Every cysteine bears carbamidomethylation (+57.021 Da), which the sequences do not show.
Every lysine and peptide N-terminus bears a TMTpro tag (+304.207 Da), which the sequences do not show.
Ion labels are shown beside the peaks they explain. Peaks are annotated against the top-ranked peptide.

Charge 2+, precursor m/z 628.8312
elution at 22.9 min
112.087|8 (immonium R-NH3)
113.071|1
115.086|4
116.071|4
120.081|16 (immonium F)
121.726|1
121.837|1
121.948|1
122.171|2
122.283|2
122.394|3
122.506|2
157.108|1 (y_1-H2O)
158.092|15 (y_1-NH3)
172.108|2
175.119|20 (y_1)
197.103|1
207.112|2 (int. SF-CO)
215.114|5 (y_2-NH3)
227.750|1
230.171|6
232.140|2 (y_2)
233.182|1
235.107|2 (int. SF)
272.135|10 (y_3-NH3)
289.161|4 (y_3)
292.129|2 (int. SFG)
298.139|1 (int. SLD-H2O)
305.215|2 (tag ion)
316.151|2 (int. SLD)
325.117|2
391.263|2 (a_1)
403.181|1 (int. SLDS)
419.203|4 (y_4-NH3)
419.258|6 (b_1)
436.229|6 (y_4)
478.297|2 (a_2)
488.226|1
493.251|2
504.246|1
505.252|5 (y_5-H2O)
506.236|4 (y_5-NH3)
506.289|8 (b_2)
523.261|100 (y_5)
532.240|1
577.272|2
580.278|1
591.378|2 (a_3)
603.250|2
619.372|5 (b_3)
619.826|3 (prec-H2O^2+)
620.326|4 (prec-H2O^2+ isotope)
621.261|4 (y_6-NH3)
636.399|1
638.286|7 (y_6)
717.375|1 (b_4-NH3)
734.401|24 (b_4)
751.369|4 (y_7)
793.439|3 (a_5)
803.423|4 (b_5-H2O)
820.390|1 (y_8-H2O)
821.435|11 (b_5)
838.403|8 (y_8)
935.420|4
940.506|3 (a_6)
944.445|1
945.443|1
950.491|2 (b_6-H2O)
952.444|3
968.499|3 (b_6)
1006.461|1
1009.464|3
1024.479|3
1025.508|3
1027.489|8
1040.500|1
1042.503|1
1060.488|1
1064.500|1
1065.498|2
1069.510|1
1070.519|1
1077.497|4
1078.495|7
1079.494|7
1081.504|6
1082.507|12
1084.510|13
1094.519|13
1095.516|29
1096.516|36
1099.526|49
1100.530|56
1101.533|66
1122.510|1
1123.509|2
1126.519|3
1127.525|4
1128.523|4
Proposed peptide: NSLDSFGGR
Posterior probability: 99%
Modifications: only the fixed ones | Chemical formula: C47[13C]7H86N14[15N]2O18 | Theoretical neutral mass: 1255.6482 Da | Intensity explained: 45% | Backbone bonds with an ion: 8 of 8 | Precursor neutral mass: 1255.648 Da

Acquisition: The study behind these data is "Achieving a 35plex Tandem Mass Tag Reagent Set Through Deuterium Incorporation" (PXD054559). Sample origin: Homo sapiens. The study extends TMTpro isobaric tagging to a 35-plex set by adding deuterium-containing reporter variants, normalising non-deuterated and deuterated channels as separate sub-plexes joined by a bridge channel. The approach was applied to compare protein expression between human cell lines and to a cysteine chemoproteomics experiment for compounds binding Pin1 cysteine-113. Sample conditions: material: cells. Proteins were proteolysed with trypsin. Fragmentation: HCD.